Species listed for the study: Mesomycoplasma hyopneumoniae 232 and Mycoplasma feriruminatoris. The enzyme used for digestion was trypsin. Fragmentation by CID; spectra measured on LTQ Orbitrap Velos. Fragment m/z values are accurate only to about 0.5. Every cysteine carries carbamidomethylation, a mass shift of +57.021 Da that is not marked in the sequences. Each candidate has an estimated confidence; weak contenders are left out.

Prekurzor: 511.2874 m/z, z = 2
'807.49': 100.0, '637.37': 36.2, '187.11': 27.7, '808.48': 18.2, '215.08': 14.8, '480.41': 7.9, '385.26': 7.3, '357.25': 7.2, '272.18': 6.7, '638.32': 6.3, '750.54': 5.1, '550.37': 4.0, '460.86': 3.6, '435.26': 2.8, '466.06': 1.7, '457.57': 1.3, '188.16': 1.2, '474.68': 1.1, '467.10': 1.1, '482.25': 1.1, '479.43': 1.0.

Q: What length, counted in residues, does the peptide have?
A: 9 amino acid residues.

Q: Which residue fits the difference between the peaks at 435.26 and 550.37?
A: Subtraction gives 115.11, which matches the residue mass of aspartate (D) (115.03).

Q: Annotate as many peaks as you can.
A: 435.26 is y3; 550.37 is y4; 637.37 is y5; 750.54 is y6; 807.49 is y7; 460.86 is y8^2; 215.08 is b2; 272.18 is b3; 385.26 is b4; 187.11 is a2; 357.25 is a4; 638.32 is y5 iso1; 808.48 is y7 iso1

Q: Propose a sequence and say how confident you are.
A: TIGISDFLR, 99%

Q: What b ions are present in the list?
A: b2, b3 and b4.